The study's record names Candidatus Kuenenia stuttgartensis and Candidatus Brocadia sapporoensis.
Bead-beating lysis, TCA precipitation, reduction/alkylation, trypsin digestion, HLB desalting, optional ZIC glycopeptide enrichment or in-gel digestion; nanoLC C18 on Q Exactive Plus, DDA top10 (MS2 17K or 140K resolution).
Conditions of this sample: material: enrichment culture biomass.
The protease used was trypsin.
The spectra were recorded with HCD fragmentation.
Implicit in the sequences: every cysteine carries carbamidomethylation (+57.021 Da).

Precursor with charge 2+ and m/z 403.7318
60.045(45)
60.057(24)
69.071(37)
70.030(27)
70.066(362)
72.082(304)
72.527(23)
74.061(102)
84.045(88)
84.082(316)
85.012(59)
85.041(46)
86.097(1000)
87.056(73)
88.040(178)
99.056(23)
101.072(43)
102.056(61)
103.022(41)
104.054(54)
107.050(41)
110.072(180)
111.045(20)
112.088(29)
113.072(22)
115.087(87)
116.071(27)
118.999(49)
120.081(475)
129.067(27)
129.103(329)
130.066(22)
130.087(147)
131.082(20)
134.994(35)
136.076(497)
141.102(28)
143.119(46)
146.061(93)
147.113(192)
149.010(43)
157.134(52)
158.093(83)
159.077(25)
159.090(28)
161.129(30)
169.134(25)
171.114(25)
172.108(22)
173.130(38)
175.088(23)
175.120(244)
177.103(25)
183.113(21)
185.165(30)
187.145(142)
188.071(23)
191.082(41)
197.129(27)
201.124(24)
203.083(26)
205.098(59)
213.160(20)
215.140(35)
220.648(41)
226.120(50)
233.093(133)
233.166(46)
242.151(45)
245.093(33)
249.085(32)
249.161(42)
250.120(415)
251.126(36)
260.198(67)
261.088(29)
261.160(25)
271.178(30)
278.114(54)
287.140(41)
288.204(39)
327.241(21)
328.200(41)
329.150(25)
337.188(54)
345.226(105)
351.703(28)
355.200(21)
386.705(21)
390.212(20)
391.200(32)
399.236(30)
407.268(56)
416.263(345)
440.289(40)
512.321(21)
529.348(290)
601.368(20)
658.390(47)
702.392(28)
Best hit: NYLAGLR 95%
Modified residues: none
Error: +5.5 ppm
Intensity explained: 39%
Bond coverage: 5 of 6
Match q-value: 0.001
Protein's organism: Kuenenia stuttgartiensis
Neutral mass: 805.449 Da
Order not fixed by the main ion series: N1-Y2
Assigned peaks:
ion	m/z
y1 +R	175.12
y2 +L	288.20
y3 +G	345.23
y4 +A	416.26
y5 +L	529.35
b2 +NY	278.11
b3 +L	391.20
y1-NH3	158.09
y2-NH3	271.18
y3-NH3	328.20
y4-NH3	399.24
y5-NH3	512.32
b2-NH3	261.09
a1	87.06
a2	250.12
internal LAG	242.15
immonium L/I	86.10
immonium R-NH3	112.09
immonium Y	136.08